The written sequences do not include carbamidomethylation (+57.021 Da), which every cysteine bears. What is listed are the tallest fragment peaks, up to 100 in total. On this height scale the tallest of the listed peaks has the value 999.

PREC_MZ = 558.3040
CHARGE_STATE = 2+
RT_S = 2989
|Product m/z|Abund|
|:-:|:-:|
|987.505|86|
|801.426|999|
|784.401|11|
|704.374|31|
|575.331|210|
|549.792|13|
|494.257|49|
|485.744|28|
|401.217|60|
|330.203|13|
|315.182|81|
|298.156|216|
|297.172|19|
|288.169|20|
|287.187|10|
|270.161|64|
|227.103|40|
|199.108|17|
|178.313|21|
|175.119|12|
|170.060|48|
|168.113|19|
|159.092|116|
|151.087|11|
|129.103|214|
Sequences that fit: {"KWPEPVFGR": 0.99}
Chemical formula: C54H78N14O12
Calculated mass: 1114.5924 Da
Precursor mass error: +1.0 ppm
Explained intensity: 84%
Bonds covered: 5 of 8
Taxon: Homo sapiens
Order not shown by the fragments: P5-G8
Marked peaks: y7 = 801.426, b2-NH3 = 298.156, y5 = 575.331, W immonium = 159.092, y8 = 987.505, b2 = 315.182, y7^2 = 401.217, y8^2 = 494.257, int(PE) = 227.103, y6 = 704.374, y8-NH3^2 = 485.744, y5^2 = 288.169, b2-H2O = 297.172, int(PE-CO) = 199.108, precursor-NH3^2 = 549.792, y1 = 175.119, y7-NH3 = 784.401, a2 = 287.187

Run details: The sample was obtained from Homo sapiens. Sample conditions: method: Orbitrap Fusion Lumos, trypsin digest, EThcD. The peptides result from digestion with trypsin. For these spectra the fragmentation method was HCD.